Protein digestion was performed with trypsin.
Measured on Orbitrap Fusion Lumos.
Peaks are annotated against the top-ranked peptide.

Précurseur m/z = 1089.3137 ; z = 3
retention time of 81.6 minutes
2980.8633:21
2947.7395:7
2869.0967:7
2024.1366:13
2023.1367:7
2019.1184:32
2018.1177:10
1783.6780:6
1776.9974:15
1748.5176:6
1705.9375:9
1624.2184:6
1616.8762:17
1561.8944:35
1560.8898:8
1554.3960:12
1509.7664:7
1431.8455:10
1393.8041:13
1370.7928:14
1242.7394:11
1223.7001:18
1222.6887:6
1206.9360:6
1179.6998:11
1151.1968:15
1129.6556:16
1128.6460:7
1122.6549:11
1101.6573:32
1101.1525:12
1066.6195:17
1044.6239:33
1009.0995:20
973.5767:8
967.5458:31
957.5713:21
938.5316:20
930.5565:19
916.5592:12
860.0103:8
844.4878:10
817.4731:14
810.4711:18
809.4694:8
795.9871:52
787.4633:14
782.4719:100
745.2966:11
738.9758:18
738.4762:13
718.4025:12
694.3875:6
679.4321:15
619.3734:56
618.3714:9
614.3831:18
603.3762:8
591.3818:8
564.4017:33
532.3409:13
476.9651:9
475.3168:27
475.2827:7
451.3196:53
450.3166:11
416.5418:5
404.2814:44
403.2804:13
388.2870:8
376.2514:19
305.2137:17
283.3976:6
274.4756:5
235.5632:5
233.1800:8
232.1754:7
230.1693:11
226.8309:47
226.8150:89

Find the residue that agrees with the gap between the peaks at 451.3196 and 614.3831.
The observed gap, 163.0635, agrees with the residue mass of tyrosine (Y), 163.0633.

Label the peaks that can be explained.
y4: 782.4719
y1: 451.3196
y6: 967.5458
b2: 475.3168
b1: 376.2514
b6: 930.5565
y13^2: 810.4711
b8^2 M+1: 738.9758
y2: 614.3831
intact tag: 305.2137
y7: 1066.6195
b5: 817.4731
b8^2: 738.4762
b4: 718.4025
y8: 1179.6998
b19^2: 1242.7394
b3: 603.3762

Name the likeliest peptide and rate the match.
[TMTpro]-AVQDVILK[TMTpro]NGALNAAIVGQPAYK[TMTpro]
Match confidence: 90%

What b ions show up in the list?
b1, b2, b3, b4, b5, b6, b8 and b19.